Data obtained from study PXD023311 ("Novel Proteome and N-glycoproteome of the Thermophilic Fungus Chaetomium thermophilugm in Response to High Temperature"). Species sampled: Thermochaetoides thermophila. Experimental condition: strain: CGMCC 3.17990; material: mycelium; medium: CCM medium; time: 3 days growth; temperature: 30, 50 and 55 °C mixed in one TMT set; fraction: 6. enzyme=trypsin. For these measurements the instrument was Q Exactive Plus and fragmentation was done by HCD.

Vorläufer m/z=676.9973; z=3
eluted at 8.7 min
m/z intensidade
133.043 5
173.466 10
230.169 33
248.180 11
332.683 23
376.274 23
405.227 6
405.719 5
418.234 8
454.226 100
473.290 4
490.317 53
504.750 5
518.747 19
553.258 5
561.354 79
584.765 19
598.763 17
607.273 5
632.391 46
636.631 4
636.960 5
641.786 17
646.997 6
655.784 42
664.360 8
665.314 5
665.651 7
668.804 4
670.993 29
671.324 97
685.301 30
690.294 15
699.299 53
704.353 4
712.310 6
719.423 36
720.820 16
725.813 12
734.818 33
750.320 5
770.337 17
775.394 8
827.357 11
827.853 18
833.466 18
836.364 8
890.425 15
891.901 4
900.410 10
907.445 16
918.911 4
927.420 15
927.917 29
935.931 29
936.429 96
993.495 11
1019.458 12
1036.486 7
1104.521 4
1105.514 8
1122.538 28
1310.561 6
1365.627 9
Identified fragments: 376.27 y1 +K[+229.1629], 490.32 y2 +N, 561.35 y3 +A, 632.39 y4 +A, 719.42 y5 +S, 833.47 y6 +N, 993.50 y7 +C[+57.0215], 1122.54 y8 +E, 1365.63 y11 +GAD, 664.36 b3 +[+229.1629]-YRD, 332.68 b3^2, 907.45 b6 +GAD, 454.23 b6^2, 1036.49 b7 +E, 518.75 b7^2, 598.76 b8^2 +C[+57.0215], 1310.56 b9 +N, 655.78 b9^2, 699.30 b10^2 +S, 734.82 b11^2 +A, 770.34 b12^2 +A, 827.36 b13^2 +N, 473.29 y2-17, 1104.52 y8-18, 1105.51 y8-17, 553.26 y8-17^2, 704.35 b4-17, 775.39 b5-17, 890.43 b6-17, 1019.46 b7-17, 690.29 b10-18^2, 725.81 b11-18^2, 670.99 p-18^3, 671.32 p-17^3, 133.04 immonium C(cam), 230.17 intact tag, 827.85 b13^2 isotope
Call: [+229.1629]-YRDGADEC[+57.0215]NSAANK[+229.1629] (99%)
Molecular formula: C77[13C]8H135N23[15N]2O30S | Calculated monoisotopic mass: 2027.9736 Da | Error: -1.8 ppm | Explained intensity: 72% | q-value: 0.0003 | Protein match: Uncharacterized protein (CTHT_0019620, G0S346) | Species: Chaetomium thermophilum | Neutral mass: 2027.970 Da